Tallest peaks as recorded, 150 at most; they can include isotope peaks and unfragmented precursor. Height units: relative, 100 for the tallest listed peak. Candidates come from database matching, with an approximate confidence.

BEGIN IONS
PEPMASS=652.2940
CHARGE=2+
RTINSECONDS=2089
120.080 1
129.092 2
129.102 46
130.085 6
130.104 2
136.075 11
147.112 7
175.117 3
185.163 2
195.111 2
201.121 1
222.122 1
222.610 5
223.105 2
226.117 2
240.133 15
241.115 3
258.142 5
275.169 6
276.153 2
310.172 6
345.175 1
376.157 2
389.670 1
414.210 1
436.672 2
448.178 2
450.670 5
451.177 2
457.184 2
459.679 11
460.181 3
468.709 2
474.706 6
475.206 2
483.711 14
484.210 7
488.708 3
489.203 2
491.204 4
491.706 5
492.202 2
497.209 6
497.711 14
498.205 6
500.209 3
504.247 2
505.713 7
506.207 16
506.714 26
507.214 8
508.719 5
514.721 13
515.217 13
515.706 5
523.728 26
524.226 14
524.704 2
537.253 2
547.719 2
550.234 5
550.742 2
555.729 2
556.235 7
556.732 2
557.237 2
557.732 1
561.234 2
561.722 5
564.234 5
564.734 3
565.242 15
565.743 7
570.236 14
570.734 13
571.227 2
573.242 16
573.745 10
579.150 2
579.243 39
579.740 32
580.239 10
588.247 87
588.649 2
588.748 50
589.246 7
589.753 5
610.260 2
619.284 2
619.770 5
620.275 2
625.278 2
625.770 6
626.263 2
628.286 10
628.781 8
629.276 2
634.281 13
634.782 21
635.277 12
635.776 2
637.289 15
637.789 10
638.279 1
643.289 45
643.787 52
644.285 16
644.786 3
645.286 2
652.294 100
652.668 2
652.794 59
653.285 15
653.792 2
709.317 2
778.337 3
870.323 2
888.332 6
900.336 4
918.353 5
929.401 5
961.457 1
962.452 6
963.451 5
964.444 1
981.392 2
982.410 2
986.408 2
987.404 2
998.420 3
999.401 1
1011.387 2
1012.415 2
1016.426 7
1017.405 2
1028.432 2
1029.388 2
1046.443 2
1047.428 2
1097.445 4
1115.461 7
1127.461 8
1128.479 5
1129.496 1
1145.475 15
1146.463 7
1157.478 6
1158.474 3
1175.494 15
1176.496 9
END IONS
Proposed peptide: KYPC(+57.02)RYC(+57.02)EK
Certainty: 70%
Competing matches: other, probability 30%
Measured neutral mass: 1302.573 Da
Peak annotations: 129.10 is y1-H2O | 130.09 is y1-NH3 | 130.10 is y1-H2O isotope | 136.08 is immonium Y | 147.11 is y1 | 258.14 is y2-H2O | 276.15 is y2 | 497.71 is y7-H2O++ | 498.21 is y7-NH3++ | 505.71 is b7-H2O++ | 506.21 is b7-NH3++ | 506.71 is y7++ | 507.21 is y7++ isotope | 514.72 is b7++ | 570.24 is b8-H2O++ | 570.73 is b8-H2O++ isotope | 579.24 is b8++ | 579.74 is b8++ isotope | 580.24 is b8++ 2nd isotope | 588.25 is y8++ | 588.75 is y8++ isotope | 589.25 is y8++ 2nd isotope | 589.75 is y8++ 3rd isotope | 643.29 is parent-H2O++ | 643.79 is parent-NH3++ | 644.29 is parent-NH3++ isotope | 644.79 is parent-NH3++ 2nd isotope | 645.29 is parent-NH3++ 3rd isotope | 652.29 is parent++ | 652.79 is parent++ isotope | 1028.43 is b7 | 1157.48 is b8 | 1158.47 is b8 isotope | 1175.49 is y8 | 1176.50 is y8 isotope

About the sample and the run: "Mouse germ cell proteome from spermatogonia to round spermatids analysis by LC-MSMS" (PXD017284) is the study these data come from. Species of origin: Mus musculus. Sample details: material: male germ cells; fraction: fraction 3. Protein digestion was performed with trypsin. Spectra from Q Exactive HF, fragmentation method HCD.